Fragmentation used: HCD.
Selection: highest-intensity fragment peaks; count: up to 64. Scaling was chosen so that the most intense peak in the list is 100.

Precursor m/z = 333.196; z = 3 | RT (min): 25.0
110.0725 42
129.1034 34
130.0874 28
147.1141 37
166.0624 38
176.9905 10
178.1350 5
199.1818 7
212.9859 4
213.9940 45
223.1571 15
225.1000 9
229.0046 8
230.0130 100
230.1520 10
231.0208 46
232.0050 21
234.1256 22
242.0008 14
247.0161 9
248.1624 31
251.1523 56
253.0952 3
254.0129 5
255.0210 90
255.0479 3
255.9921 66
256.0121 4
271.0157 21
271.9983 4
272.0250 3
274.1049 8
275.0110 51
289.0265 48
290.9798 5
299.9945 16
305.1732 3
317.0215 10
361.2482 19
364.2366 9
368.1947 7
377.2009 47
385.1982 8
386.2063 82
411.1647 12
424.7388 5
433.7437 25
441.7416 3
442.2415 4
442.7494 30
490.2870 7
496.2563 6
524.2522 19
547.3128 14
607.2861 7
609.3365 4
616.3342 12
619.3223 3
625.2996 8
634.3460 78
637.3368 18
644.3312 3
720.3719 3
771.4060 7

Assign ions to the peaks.
  147.11 y1 +K
  248.16 y2 +T
  361.25 y3 +L
  490.29 y4 +E
  547.31 y5 +G
  634.35 y6 +S
  771.41 y7 +H
  386.21 y7++
  442.75 y8++ +I
  364.24 b3 +LIH
  637.34 b6 +SGE
  129.10 y1-H2O
  130.09 y1-NH3
  230.15 y2-H2O
  616.33 y6-H2O
  377.20 y7-H2O++
  433.74 y8-H2O++
  619.32 b6-H2O
  199.18 a2
  609.34 a6
  274.10 internal-SGE
  411.16 internal-HSGE
  110.07 imm H

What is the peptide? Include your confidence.
#1 LIHSGELTK | 99%

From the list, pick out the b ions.
b3 and b6.

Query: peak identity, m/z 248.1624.
m/z 248.1624: y2, the last 2 residues (TK), charge 1+.

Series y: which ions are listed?
y1, y2, y3, y4, y5, y6, y7 and y8.

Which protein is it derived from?
Spermatogenesis-associated protein 13 (SPATA13, Q96N96), residues 456 to 464.